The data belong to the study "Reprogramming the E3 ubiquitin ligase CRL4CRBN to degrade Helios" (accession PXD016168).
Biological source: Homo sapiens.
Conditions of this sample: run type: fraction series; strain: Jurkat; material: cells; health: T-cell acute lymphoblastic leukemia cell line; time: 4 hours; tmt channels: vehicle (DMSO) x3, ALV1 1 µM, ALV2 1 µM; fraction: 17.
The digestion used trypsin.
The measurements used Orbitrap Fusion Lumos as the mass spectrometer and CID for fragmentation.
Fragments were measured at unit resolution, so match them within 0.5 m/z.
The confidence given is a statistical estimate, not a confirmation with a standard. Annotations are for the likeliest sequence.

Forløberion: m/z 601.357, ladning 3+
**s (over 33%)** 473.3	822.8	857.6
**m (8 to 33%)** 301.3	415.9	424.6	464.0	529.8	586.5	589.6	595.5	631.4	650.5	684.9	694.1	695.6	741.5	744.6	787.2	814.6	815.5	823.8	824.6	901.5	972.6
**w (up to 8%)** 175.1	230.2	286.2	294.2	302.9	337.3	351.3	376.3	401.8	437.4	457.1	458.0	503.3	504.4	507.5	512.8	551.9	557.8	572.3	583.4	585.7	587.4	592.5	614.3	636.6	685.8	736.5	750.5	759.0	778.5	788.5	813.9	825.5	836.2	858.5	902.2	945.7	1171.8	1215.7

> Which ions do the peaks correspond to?
175.1 → y1+
503.3 → y4+
631.4 → y5+
744.6 → y6+
857.6 → y7+
972.6 → y8+
1215.7 → y10+
294.2 → b1++
351.3 → b2++
415.9 → b3++
473.3 → b4++
529.8 → b5++
1171.8 → b6+
586.5 → b6++
650.5 → b7++
694.1 → b8++
750.5 → b9++
814.6 → b10++
286.2 → y2-NH3+
684.9 → b8-H2O++
741.5 → b9-H2O++
595.5 → prec-H2O+++
504.4 → y4+ isotope
858.5 → y7+ isotope

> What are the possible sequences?
[TMT6plex]-K[TMT6plex]NEDLLQSIQR
Probability: 99%

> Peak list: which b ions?
b1, b2, b3, b4, b5, b6, b7, b8, b9 and b10.

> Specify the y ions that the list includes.
y1, y4, y5, y6, y7, y8 and y10.